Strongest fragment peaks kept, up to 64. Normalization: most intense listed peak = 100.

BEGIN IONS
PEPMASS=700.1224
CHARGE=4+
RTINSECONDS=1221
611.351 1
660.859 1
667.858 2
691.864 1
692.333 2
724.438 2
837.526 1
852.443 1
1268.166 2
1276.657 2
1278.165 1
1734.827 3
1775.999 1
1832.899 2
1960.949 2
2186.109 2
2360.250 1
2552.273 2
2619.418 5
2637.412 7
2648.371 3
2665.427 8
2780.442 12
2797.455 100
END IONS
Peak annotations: y16 1832.899 | y17 +Q 1960.949 | b6 724.438 | b7 +I 837.526 | b15 1775.999 | b22 2552.273 | b22++ 1276.657 | b23 +L 2665.427 | b22-NH3++ 1268.166 | b23-NH3 2648.371 | a23 2637.412 | precursor 2797.455
Peptide call: IQRTPKIQVYSRHPAENGKSNFLN
Certainty: 90%
Close rivals: n/a
Modifications: none | Formula: C123H197N39O36 | Calculated mass: 2796.4783 Da | Mass error: -6.4 ppm | Bond coverage: 6 of 23 | Taxon: Homo sapiens | Measured neutral mass: 2796.460 Da

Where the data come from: Sample source (organism): Homo sapiens. Sample conditions: material: pleural effusion cells; clinical group: epithelioid malignant pleural mesothelioma; extract: HLA class I peptides (W6/32 immunoprecipitation). The peptides were analyzed without enzymatic digestion. The instrument in this experiment was Bruker Daltonics timsTOF series.